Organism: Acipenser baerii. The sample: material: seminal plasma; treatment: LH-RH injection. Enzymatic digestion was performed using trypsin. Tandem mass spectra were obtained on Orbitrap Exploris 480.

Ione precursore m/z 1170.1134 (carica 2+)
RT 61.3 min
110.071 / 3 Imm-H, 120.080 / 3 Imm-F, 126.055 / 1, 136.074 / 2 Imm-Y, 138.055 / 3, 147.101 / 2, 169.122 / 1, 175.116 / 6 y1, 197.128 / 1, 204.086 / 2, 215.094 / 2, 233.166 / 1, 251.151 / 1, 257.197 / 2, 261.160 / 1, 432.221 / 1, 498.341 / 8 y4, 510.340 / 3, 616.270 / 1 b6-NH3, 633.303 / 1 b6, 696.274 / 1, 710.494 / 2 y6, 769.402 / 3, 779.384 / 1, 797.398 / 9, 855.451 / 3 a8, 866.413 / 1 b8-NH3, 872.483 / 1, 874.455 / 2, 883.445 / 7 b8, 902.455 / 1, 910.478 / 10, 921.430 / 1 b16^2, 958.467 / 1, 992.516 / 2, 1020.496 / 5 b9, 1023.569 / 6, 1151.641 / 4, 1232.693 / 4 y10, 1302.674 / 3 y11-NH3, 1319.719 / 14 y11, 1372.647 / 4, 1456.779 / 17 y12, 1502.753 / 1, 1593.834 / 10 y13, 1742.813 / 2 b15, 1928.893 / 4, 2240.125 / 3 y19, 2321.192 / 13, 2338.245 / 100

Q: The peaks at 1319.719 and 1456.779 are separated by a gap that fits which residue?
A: The residue mass of histidine (H) is 137.059, which matches the gap of 137.060.

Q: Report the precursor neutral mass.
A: The calculation (m/z − 1.00728) × 2 returns 2338.212 Da.

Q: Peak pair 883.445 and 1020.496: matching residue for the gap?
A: Gap: 137.051 | Match: histidine (H) | Residue mass: 137.059

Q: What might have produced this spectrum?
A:
1) VGFSQNLHHSTYEELVPLIR (0.99)

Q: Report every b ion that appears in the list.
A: b6, b8, b9, b15 and b16.

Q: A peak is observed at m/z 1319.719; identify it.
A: That peak, m/z 1319.719, is y11: the last 11 residues (STYEELVPLIR), charge 1+.

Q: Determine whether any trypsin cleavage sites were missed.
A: Missed sites: 0.